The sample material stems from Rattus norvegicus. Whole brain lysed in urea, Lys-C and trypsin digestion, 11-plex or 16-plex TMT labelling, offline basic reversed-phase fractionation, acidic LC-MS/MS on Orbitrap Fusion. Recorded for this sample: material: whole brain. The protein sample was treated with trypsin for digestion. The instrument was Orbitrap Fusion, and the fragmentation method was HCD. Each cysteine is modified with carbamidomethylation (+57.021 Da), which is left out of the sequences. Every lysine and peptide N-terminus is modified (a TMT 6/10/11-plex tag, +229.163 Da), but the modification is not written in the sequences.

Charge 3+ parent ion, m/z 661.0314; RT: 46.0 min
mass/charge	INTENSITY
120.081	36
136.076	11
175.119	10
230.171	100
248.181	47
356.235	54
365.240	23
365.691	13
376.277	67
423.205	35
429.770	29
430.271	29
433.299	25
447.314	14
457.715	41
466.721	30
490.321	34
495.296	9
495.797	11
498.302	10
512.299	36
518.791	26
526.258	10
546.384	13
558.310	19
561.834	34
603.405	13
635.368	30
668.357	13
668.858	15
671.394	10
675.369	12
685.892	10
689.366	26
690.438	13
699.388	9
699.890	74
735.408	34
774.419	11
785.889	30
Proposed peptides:
  FTHDDSFLVSLGGK (99%)
PTMs: only the fixed ones | Elemental formula: C85[13C]8H143N19[15N]2O26 | Calculated monoisotopic mass: 1980.0722 Da | Error: +0.1 ppm | Share of listed intensity explained: 39% | Backbone bonds with an ion: 8 of 13 | Residues the ladder does not order: F1-D4, F7-V9
Ions assigned:
120.08: F immonium
230.17: cleaved tag
365.69: b4(2+)
376.28: y1
423.21: b5(2+)
433.30: y2
457.72: b6-H2O(2+)
466.72: b6(2+)
490.32: y3
603.41: y4
675.37: y11-NH3(2+)
690.44: y5